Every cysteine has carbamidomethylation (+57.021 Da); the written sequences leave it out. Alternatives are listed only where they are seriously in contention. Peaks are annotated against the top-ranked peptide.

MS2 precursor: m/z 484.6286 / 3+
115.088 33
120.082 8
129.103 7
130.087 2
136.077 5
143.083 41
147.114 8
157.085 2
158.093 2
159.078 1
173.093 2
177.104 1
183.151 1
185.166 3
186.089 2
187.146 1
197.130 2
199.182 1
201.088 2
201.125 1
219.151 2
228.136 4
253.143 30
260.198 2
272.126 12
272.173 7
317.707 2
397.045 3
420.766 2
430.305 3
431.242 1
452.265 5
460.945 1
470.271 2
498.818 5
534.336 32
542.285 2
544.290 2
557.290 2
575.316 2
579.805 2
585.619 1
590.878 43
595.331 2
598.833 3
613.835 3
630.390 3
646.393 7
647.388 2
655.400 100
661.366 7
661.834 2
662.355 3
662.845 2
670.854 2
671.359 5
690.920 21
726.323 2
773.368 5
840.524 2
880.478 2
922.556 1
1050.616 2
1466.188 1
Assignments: y(1)+ 147.114 | y(2)+ 260.198 | y(3)++ 187.146 | y(4)+ 430.305 | y(6)+ 630.390 | y(8)+ 840.524 | y(8)++ 420.766 | y(9)++ 498.818 | y(10)++ 534.336 | y(11)++ 590.878 | y(12)++ 655.400 | y(13)++ 690.920 | y(13)+++ 460.945 | b(2)+ 143.083 | b(3)+ 272.126 | y(1)-H2O+ 129.103 | y(1)-NH3+ 130.087 | y(12)-H2O++ 646.393 | a(2)+ 115.088 | AE-CO internal 173.093 | AE internal 201.088
Top hit: AAELARPLAEGLIK (firm, 99%)
PTMs: none
Theoretical neutral mass: 1450.8508 Da
Bonds covered: 11 of 13
From protein: NUAK family SNF1-like kinase 2 (NUAK2, Q9H093)
Organism: Homo sapiens
Observed mass: 1450.864 Da

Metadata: Origin (species): Homo sapiens. Fragmentation mode: HCD.